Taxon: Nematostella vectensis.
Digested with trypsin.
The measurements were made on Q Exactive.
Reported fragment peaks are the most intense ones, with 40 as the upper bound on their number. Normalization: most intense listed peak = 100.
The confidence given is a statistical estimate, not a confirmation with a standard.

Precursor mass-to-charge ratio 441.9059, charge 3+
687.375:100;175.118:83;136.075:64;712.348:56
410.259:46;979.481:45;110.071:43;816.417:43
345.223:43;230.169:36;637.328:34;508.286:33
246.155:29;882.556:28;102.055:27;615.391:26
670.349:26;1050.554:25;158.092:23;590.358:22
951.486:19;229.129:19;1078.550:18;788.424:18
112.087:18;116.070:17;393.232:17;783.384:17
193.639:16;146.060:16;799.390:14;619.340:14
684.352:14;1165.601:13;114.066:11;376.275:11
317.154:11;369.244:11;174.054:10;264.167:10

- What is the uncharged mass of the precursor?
  Mass (neutral) 1322.696 Da, computed as (m/z − 1.00728) × 3.

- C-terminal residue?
  Residue: arginine (R).

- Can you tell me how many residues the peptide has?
  Number of residues: 8.

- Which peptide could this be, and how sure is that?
  [TMT6plex]-RWDEYVAR, probability 0.99

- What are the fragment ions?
  175.118 y(1); 246.155 y(2); 345.223 y(3); 508.286 y(4); 637.328 y(5); 193.639 b(1)(2+); 687.375 b(3); 816.417 b(4); 979.481 b(5); 1078.550 b(6); 158.092 y(1)-17; 229.129 y(2)-17; 670.349 b(3)-17; 799.390 b(4)-17; 788.424 a(4); 951.486 a(5); 1050.554 a(6); 102.055 imm E; 112.087 imm R-17; 136.075 imm Y; 230.169 whole tag

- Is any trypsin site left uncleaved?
  1, namely after R1.

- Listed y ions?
  y1, y2, y3, y4 and y5.

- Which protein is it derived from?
  Lysozyme (NEMVEDRAFT_v1g242983, A7S5E7), residues 90 to 97.

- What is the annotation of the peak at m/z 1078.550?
  The annotation at m/z 1078.550 is b(6), which stands for the first 6 residues (RWDEYV), charge 1+.